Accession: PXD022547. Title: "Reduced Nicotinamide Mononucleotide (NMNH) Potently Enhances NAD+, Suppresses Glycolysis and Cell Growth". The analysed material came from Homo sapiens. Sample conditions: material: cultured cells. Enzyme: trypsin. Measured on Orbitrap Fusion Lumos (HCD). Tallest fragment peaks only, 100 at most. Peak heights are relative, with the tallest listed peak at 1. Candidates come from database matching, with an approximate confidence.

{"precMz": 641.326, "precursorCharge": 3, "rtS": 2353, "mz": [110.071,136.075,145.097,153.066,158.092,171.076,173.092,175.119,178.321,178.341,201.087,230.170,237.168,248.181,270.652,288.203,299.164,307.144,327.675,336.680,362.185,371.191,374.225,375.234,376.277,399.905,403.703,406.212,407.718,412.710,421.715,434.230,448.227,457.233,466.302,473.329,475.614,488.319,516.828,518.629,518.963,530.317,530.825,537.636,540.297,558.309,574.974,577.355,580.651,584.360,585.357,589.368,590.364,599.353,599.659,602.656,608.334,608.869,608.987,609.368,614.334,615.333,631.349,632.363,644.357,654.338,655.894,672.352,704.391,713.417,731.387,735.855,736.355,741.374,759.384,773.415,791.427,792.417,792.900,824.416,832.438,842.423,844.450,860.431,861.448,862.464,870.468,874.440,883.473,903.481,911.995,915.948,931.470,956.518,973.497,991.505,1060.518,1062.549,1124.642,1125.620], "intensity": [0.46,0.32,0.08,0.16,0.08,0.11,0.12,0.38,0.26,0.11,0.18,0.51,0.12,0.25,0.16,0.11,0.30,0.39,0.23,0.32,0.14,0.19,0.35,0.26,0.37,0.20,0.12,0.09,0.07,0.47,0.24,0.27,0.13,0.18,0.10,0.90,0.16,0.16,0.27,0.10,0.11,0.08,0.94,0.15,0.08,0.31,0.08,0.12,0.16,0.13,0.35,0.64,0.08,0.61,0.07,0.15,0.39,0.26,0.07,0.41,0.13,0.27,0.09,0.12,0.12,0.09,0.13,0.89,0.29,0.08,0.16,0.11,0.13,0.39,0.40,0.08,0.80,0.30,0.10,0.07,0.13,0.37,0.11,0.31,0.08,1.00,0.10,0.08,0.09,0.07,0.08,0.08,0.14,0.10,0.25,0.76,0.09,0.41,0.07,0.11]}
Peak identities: 175.119: y1 +R, 288.203: y2 +I, 375.234: y3 +S, 488.319: y4 +L, 589.368: y5 +T, 704.391: y6 +D, 791.427: y7 +S, 862.464: y8 +A, 991.505: y9 +E, 1062.549: y10 +A, 374.225: b2 +(+229.16)-GS, 558.309: b4 +PS, 615.333: b5 +G, 672.352: b6 +G, 759.384: b7 +S, 860.431: b8 +T, 931.470: b9 +A, 1060.518: b10 +E, 158.092: y1-NH3, 773.415: y7-H2O, 844.450: y8-H2O, 973.497: y9-H2O, 540.297: b4-H2O, 741.374: b7-H2O, 842.423: b8-H2O, 530.317: a4, 644.357: a6, 731.387: a7, 832.438: a8, 230.170: intact tag
Leading candidate: (+229.16)-GSPSGGSTAEASDTLSIR
Est. probability: 99%
Also possible: none found
Chemical formula: C75[13C]4H133N22[15N]O32 | Share of listed intensity explained: 42% | Bond coverage: 15 of 17 | Species: Homo sapiens | Order not shown by the fragments: G1-S2, P3-S4